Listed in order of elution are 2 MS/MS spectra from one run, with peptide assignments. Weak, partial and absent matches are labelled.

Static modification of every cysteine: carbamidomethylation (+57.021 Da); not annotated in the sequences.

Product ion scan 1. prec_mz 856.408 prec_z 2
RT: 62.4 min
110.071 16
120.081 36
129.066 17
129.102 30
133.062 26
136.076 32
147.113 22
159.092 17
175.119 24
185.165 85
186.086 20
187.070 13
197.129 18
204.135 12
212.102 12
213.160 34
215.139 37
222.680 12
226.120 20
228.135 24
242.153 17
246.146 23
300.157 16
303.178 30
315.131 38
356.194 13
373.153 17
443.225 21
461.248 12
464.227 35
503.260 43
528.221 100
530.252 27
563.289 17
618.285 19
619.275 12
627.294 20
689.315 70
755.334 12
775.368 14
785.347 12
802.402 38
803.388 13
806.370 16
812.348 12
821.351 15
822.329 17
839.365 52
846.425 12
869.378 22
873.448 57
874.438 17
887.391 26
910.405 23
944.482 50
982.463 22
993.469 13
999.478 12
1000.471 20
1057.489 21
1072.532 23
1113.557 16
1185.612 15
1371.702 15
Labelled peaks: 110.071 (imm(H)), 120.081 (imm(F)), 186.086 (b3), 315.131 (b4), 373.153 (internal PQM(+15.99)), 464.227 (y4-CH4SO), 528.221 (y4), 563.289 (y5-CH4SO), 627.294 (y5), 775.368 (y7-CH4SO), 802.402 (b8), 821.351 (y7-H2O), 822.329 (y7-NH3), 839.365 (y7), 873.448 (b9), 910.405 (y8), 993.469 (y9-CH4SO), 1057.489 (y9)
Assignment: GGAEVQIFAPDVPQM(+15.99)H, toss-up; else GGAEVQIFAPDVP(+15.99)QMH, long shot

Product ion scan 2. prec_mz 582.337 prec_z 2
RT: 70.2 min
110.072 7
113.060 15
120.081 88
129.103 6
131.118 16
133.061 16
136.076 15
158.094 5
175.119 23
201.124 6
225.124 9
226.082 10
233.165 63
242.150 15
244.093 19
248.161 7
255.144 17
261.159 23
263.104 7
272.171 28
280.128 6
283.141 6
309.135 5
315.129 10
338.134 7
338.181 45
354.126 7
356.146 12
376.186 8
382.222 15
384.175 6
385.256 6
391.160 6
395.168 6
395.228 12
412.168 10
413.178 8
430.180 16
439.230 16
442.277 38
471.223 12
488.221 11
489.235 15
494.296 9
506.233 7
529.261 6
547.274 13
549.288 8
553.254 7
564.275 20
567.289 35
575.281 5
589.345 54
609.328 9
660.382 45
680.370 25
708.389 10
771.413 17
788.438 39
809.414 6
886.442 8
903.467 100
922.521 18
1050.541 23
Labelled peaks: 120.081 (imm(F)), 129.103 (y1-H2O), 225.124 (b2-NH3), 242.150 (b2), 248.161 (y2), 395.228 (y3), 494.296 (y4), 609.328 (y5), 708.389 (y6), 922.521 (y8)
Assignment: IQTLVDVFTK, very likely
Elemental formula: C54H90N12O16 | Calculated monoisotopic mass: 1162.6598 Da | Explained intensity: 16% | Organism: Homo sapiens | Peptide ends: one end was not made by the enzyme

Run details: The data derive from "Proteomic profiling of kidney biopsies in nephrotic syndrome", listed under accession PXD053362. Species of origin: Homo sapiens. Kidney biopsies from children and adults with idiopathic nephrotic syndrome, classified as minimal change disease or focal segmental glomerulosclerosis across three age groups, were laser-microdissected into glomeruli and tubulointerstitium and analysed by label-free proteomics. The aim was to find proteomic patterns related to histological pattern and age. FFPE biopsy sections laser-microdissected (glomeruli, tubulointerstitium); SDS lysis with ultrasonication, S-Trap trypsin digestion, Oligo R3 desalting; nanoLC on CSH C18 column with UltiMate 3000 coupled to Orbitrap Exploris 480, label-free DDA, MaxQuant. Recorded for this sample: material: laser-microdissected kidney biopsy tissue (FFPE); clinical group: idiopathic nephrotic syndrome. The sample was digested using trypsin. Precursors were fragmented using HCD; instrument: Orbitrap Exploris 480.